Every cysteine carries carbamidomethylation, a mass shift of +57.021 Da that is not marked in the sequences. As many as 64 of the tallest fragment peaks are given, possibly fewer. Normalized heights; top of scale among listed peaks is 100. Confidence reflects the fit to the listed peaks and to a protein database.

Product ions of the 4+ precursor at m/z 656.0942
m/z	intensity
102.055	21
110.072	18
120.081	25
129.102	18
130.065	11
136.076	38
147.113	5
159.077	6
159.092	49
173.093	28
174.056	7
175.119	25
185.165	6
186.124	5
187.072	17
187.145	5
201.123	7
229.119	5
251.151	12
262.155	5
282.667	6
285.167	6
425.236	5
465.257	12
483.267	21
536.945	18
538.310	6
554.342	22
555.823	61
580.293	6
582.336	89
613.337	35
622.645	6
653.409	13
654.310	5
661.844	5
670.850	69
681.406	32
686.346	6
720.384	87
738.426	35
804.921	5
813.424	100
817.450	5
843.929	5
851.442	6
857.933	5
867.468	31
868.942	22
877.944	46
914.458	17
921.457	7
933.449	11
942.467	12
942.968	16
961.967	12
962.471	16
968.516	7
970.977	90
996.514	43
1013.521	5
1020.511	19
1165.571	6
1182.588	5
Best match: RQPTVVGEEWVDDHSRETVILR (0.99)
Mods: none | Calculated mass: 2620.3358 Da | Mass error: +4.5 ppm | Intensity explained: 79% | Bonds covered: 12 of 21 | Source protein: Cornulin (CRNN, Q9UBG3) | Protein's organism: Homo sapiens | Order not fixed by the main ion series: R1-Q2, P3-T4, H14-L21
Peak identities:
813.424,y13++
970.977,y16++
582.336,b5
720.384,y12++
670.850,y11++
555.823,y9++
159.092,imm. W
877.944,y14++
996.514,b9
613.337,y10++
738.426,b7
681.406,b6
867.468,b8
175.119,y1
868.942,y14-H2O++
554.342,a5
483.267,b4
102.055,imm. E
1020.511,y17++
110.072,imm. H
187.072,internal GE
942.968,y15++ M+1
962.471,y16-NH3++
653.409,a6
465.257,b4-H2O
942.467,y15++
961.967,y16-H2O++
968.516,a9
201.123,internal TV
159.077,internal GE-CO
282.667,b5-H2O++
1165.571,b10-NH3
285.167,b2
1182.588,b10
661.844,y11-H2O++
425.236,b8-H2O++

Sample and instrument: The sample was obtained from Homo sapiens. Recorded for this sample: material: stimulated saliva; extract: LysC and trypsin digest; method: nano-LC C18 reversed phase, Q Exactive HF, top12 DDA HCD. The experiment used HCD for fragmentation.